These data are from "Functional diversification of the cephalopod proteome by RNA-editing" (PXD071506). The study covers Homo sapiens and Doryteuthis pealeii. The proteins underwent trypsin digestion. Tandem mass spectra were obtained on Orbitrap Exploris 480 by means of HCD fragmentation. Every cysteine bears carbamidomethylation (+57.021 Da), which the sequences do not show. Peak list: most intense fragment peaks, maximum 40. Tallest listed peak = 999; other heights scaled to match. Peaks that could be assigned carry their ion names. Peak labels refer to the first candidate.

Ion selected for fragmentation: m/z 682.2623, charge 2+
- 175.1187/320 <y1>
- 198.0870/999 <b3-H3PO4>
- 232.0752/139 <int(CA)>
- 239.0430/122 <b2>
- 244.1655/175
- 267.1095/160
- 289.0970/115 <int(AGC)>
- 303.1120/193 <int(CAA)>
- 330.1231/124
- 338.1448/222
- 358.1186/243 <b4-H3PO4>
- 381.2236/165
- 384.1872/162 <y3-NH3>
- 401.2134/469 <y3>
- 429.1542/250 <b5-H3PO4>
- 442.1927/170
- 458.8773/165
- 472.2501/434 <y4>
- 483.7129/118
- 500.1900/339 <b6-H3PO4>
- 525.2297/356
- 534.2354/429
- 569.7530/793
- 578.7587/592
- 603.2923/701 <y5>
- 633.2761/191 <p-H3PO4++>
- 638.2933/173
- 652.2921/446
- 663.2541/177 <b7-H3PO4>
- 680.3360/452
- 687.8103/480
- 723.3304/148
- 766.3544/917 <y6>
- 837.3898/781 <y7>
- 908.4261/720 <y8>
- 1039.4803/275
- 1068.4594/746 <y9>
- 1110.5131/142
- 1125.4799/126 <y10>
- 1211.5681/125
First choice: S[Phospho]AGCAAYMAPER
Certainty: 99%
PTMs: phosphorylation on S1
Chemical formula: C52H83N16O21PS2
Calculated monoisotopic mass: 1362.5098 Da
Matched intensity: 59%
Cleavages seen: 9 of 11
Protein match: Dual specificity mitogen-activated protein kinase kinase 7 (MAP2K7, O14733)
Location: 277-288
Residues the ladder does not order: S1-A2, P10-E11